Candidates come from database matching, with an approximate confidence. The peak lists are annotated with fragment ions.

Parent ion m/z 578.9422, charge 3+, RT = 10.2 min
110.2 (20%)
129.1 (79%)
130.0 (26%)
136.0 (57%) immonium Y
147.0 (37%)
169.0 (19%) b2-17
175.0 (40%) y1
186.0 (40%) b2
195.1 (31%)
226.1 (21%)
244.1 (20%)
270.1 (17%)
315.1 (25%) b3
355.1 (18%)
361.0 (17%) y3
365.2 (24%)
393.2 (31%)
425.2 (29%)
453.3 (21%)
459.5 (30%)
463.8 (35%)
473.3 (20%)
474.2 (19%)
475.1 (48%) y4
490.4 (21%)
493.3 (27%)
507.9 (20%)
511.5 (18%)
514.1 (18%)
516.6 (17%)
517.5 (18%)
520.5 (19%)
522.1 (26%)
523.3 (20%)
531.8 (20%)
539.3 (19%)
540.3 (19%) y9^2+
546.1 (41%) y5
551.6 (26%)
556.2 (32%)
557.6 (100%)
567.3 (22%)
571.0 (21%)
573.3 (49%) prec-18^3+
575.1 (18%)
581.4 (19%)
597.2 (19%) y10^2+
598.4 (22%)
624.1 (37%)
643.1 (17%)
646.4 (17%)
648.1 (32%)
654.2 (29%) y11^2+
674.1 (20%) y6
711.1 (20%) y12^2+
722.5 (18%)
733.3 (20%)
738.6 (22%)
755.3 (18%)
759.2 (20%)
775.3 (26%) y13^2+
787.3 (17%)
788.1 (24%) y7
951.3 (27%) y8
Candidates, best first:
- ANELNNKYNQANADR, very strong
Chemical formula: C70H111N25O27
Calculated mass: 1733.8081 Da
Error: -1.9 ppm
Explained intensity: 30%
Bond coverage: 12 of 14
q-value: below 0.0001
Protein match: Lamin Dm0 (Lam, P08928)
Neutral mass: 1733.805 Da
Residues whose order the peaks leave open: A1-N2, A13-D14

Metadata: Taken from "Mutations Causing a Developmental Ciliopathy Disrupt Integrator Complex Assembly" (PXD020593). Species listed for the study: Drosophila melanogaster and Homo sapiens. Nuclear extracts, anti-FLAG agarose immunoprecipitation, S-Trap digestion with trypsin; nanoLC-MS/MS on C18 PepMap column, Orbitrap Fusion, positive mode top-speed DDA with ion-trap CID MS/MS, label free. Sample conditions: strain: S2. The digest was prepared with trypsin. The experiment used Orbitrap Fusion as its mass spectrometer. Fragment m/z values are accurate only to about 0.5.